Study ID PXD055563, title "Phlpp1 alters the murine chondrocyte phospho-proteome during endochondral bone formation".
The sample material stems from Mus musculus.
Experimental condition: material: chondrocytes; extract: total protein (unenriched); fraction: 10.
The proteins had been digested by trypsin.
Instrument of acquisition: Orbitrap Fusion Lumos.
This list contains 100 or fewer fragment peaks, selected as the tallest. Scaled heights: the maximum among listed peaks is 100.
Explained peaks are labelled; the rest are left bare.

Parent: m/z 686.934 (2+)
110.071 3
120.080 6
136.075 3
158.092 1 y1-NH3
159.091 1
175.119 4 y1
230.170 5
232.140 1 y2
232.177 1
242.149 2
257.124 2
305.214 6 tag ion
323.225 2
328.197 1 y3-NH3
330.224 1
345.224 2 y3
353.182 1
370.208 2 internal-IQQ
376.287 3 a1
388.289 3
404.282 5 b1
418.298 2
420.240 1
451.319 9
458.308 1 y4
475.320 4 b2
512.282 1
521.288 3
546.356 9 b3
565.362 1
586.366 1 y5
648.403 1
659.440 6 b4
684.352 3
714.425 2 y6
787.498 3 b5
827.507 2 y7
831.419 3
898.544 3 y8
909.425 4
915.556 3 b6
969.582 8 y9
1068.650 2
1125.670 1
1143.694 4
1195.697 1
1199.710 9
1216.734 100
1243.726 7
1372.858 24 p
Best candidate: [TMTpro]-VAAIQQILGR - confident
Modified residues: a TMTpro tag on the N-terminus
Calculated monoisotopic mass: 1371.8523 Da
Bond coverage: 9 of 9
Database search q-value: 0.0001
Protein match: Superkiller complex protein 3 (Skic3, F8VPK0)
Residues: 638-647
Protein's organism: Mus musculus
Neutral mass: 1371.853 Da
Order not fixed by the main ion series: none